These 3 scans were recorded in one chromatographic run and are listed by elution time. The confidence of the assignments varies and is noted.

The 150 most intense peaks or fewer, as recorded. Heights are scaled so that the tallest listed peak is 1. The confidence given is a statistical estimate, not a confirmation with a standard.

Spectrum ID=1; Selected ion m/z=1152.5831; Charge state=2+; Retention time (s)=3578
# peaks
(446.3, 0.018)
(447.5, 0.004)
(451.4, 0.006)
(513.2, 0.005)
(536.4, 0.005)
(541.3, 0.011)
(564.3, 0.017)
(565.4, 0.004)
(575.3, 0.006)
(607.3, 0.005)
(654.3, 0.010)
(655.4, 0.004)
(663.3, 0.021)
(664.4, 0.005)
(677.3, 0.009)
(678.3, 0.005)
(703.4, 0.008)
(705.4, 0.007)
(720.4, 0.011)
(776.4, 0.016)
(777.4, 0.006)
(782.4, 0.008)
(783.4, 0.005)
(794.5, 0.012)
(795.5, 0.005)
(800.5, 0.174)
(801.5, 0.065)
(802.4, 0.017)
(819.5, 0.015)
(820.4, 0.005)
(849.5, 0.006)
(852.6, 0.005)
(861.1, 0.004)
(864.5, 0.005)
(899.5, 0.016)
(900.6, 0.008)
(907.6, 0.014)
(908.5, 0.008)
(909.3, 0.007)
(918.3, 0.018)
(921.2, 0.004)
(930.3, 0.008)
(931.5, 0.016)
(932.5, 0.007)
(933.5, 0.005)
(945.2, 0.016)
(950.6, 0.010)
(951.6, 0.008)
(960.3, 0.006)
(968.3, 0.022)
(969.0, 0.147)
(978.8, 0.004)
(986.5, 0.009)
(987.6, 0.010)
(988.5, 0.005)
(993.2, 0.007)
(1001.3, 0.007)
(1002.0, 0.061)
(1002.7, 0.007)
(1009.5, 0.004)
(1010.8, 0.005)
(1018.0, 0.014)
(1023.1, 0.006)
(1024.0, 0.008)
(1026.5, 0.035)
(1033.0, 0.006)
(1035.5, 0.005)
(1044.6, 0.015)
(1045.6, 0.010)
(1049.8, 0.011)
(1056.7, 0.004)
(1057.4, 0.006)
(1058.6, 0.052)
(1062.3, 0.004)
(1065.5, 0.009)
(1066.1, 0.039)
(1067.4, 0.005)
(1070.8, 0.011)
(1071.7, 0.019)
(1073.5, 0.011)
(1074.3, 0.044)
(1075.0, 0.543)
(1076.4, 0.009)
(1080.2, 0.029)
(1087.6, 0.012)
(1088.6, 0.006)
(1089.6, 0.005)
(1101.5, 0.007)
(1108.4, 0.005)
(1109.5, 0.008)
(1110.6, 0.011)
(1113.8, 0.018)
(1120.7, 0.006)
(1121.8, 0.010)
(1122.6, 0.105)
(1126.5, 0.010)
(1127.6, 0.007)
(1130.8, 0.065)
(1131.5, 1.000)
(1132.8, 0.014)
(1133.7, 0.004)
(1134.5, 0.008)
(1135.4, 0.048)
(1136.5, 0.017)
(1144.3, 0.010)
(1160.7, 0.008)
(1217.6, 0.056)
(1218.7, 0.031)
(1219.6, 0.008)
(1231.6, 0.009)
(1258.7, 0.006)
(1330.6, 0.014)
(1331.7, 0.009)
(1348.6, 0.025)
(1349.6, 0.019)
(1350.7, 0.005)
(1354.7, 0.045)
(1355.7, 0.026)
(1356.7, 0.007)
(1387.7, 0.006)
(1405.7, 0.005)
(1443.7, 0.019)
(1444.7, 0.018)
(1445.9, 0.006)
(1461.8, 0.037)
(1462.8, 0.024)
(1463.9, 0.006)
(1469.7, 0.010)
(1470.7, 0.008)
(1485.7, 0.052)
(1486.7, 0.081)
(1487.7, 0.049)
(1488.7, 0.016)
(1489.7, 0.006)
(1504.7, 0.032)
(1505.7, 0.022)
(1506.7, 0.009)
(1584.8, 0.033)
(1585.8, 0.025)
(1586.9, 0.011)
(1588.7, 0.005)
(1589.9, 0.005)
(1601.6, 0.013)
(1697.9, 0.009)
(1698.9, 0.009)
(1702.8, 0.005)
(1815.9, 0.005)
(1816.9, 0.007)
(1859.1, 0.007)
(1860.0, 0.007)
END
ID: (carb)-IPDTHLVMHGSSSVPQEWLK
P(correct): 0.80
Matched peaks: 800.5 y6; 1217.6 y11; 1354.7 y12; 1485.7 y13; 1584.8 y14; 1026.5 y18^2+; 1504.7 b14; 1486.7 b14-18; 1218.7 y11 isotope; 1355.7 y12 isotope; 1487.7 b14-18 isotope; 1505.7 b14 isotope; 1585.8 y14 isotope

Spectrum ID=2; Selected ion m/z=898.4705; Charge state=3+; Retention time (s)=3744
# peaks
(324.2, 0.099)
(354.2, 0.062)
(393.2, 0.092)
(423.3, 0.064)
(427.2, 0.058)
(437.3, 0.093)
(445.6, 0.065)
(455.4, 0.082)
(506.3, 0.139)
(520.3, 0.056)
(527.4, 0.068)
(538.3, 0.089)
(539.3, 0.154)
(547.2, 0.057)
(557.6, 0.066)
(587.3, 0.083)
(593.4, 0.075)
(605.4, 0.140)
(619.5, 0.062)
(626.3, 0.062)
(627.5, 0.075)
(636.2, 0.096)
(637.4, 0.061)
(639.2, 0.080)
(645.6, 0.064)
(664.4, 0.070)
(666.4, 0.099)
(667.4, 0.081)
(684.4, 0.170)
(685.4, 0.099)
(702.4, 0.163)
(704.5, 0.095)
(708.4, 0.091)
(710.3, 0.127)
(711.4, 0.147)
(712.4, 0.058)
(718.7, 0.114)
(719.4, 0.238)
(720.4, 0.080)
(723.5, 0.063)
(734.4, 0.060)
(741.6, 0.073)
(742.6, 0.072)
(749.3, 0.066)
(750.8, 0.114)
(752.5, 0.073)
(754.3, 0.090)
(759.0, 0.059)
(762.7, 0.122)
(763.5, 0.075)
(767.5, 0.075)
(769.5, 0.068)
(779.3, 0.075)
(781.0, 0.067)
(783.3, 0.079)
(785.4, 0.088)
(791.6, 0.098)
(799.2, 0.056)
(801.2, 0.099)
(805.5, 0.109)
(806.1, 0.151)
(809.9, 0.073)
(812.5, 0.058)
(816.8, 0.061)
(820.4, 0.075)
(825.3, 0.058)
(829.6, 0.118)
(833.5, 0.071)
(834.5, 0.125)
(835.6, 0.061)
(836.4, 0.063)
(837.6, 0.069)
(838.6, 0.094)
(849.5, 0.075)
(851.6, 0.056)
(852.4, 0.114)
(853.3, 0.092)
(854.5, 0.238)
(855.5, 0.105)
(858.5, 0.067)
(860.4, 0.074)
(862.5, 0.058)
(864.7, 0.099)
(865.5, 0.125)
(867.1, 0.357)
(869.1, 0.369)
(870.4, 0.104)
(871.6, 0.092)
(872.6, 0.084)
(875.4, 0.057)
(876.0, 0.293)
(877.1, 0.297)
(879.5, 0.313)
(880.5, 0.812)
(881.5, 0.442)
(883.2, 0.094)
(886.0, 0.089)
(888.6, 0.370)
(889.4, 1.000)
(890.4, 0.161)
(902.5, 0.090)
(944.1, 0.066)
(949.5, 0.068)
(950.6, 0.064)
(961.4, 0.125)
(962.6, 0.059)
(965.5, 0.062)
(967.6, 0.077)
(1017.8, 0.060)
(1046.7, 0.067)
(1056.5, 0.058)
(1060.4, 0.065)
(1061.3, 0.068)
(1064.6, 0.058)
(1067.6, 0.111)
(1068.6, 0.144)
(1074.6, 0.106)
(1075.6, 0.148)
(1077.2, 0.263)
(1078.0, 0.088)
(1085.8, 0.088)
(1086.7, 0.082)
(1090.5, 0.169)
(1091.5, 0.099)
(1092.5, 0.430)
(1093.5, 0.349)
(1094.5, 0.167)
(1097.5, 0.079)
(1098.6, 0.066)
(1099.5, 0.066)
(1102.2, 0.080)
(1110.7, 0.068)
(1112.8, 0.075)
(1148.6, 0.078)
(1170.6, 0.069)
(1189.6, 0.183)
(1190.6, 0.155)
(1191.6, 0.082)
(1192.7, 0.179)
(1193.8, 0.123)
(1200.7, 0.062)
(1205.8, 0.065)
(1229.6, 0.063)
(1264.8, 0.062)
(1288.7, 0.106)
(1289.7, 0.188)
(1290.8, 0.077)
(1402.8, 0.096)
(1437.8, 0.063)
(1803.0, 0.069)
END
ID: LLGLAAPAELDQPISQ(deam)GGAPAEAGGTMR at M+1
P(correct): 0.25
Other possibilities: LLGLAAPAELDQ(deam)PISQGGAPAEAGGTMR at M+1 (confidence 0.10)
Matched peaks for the leading candidate: 889.4 y9; 1074.6 y12; 750.8 y16^2+; 1148.6 y24^2+; 539.3 b6; 836.4 b9; 949.5 b10; 1064.6 b11; 1192.7 b12; 1289.7 b13; 1402.8 b14; 809.9 b16^2+; 838.6 b17^2+; 867.1 b18^2+; 902.5 b19^2+; 1056.5 y12-18; 829.6 b17-18^2+; 702.4 y15^2+ or b14^2+; 890.4 y9 isotope; 1193.8 b12 isotope; 1290.8 b13 isotope

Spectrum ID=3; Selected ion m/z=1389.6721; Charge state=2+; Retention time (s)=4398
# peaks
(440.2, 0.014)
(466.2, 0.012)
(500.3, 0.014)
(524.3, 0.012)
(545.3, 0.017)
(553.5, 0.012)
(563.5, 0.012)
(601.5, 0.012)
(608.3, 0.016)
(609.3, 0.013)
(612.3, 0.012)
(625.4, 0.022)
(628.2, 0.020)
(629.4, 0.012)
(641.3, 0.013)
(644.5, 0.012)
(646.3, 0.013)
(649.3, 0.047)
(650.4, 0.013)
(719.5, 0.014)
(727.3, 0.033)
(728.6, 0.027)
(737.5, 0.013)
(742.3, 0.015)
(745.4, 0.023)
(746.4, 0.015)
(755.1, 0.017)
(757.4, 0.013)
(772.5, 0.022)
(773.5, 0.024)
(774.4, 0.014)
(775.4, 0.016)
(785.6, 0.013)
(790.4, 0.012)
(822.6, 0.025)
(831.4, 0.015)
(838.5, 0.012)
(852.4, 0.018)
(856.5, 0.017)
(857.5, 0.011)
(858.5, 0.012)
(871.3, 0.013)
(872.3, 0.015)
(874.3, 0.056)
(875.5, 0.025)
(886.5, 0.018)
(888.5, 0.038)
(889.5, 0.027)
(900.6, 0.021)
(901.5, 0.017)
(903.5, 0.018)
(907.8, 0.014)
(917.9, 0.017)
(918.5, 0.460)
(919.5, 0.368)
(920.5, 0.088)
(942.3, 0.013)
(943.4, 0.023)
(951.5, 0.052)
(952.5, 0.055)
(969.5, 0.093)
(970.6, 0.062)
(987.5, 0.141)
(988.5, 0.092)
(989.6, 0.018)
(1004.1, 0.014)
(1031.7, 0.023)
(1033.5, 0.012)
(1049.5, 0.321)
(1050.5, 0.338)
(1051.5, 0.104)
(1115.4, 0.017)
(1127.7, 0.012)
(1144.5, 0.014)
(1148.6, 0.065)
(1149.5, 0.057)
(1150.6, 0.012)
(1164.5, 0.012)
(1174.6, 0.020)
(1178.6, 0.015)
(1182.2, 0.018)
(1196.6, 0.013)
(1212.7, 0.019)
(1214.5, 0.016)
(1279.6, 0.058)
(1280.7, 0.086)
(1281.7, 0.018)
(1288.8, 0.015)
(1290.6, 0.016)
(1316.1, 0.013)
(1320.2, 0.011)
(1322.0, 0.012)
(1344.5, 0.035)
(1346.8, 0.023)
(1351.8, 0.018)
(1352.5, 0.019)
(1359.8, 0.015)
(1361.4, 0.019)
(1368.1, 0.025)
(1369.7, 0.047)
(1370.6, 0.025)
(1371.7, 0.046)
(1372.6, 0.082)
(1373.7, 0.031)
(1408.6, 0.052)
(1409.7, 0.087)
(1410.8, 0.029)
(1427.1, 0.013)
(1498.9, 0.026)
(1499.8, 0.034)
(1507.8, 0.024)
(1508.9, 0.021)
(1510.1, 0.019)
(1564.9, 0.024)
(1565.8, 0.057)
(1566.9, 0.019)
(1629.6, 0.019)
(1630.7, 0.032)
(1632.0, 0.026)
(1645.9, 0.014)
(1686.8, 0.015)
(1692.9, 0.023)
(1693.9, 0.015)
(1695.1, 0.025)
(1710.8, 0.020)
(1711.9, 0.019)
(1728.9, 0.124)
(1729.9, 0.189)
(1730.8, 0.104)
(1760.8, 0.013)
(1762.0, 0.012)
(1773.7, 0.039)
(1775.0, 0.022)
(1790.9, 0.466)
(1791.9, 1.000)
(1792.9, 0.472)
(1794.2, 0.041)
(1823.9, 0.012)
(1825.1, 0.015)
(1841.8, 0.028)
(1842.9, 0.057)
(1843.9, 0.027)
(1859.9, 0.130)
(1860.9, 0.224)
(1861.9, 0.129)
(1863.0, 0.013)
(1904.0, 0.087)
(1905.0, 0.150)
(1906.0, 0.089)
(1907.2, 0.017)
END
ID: TTDVTGAVELPEGVEMVMPGDNIQFK at M+1
P(correct): 0.55
Other possibilities: TTDVTGAVELPEGVEMVMPGDN(deam)IQFK (confidence 0.10); TTDVTGAVELPEGVEMVMPGDNIQ(deam)FK (confidence 0.05)
Matched peaks for the leading candidate: 649.3 y5; 918.5 y8; 1049.5 y9; 1148.6 y10; 1279.6 y11; 1408.6 y12; 1507.8 y13; 1564.9 y14; 1790.9 y16; 1904.0 y17; 952.5 y17^2+; 745.4 b8; 874.3 b9; 987.5 b10; 1369.7 b14; 1728.9 b17; 1859.9 b18; 900.6 y8-18; 727.3 b8-18; 969.5 b10-18; 1710.8 b17-18; 1841.8 b18-18; 650.4 y5 isotope; 970.6 b10-18 isotope; 988.5 b10 isotope; 1149.5 y10 isotope; 1370.6 b14 isotope; 1508.9 y13 isotope; 1711.9 b17-18 isotope

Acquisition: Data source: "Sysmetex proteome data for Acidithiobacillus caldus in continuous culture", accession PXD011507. The material is from Acidithiobacillus caldus. Conditions of this sample: strain: DSM 8584; genome: GCF_000175575.2; setting: axenic continuous culture, 38 °C; medium: Mackintosh basal salt medium with 5 mM potassium tetrathionate, pH 2.0. Peptides were generated by digestion with trypsin. How were the spectra acquired? On LTQ Orbitrap Elite, using CID. MS2 resolution: low (0.5 m/z tolerance).